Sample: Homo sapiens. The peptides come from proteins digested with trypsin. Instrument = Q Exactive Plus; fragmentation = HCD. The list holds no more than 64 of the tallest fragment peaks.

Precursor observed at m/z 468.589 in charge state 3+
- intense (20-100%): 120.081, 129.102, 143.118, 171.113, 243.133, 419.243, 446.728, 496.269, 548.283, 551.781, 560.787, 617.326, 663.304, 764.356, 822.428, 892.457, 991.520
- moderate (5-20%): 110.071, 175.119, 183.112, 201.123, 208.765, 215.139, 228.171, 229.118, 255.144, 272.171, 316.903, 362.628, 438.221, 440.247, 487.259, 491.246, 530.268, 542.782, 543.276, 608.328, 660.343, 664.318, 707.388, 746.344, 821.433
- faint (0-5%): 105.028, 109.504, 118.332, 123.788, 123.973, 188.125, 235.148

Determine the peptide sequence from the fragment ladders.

Neutral mass 1402.745 Da (precursor m/z 468.589, 3+).

y fragments, read from the C-terminus, starting with one water and one proton (19.018):
y1 175.119: +156.101 = R
y2 272.171: +97.052 = P
y3 419.243: +147.072 = F
y4 548.283: +129.040 = E
y5 663.304: +115.021 = D
y6 764.356: +101.052 = T
y7 892.457: +128.101 = K
y8 991.520: +99.063 = V
What remains between the final y ion and the whole peptide (MH+)? 412.23 = unidentified residues

Combined: [412.23 Da]VKTDEFPR. These steps give only the mass of each gap.

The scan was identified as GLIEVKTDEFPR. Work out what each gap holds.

- GLIE: calculated 412.232, observed 412.23
Its calculated mass is 1402.746 Da, and the precursor gives 1402.745.

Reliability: near certain, 99%
Ion assignments: [(120.081, "immonium F"), (143.118, "a2"), (171.113, "b2"), (175.119, "y1"), (201.123, "EV-CO internal"), (215.139, "IE-CO internal"), (228.171, "VK internal"), (229.118, "EV internal"), (243.133, "IE internal"), (255.144, "y2-NH3"), (272.171, "y2"), (419.243, "y3"), (438.221, "y7-NH3++"), (446.728, "y7++"), (487.259, "y8-H2O++"), (496.269, "y8++"), (530.268, "y4-H2O"), (548.283, "y4"), (551.781, "y9-H2O++"), (560.787, "y9++"), (608.328, "y10-H2O++"), (617.326, "y10++"), (663.304, "y5"), (746.344, "y6-H2O"), (764.356, "y6"), (892.457, "y7"), (991.520, "y8")]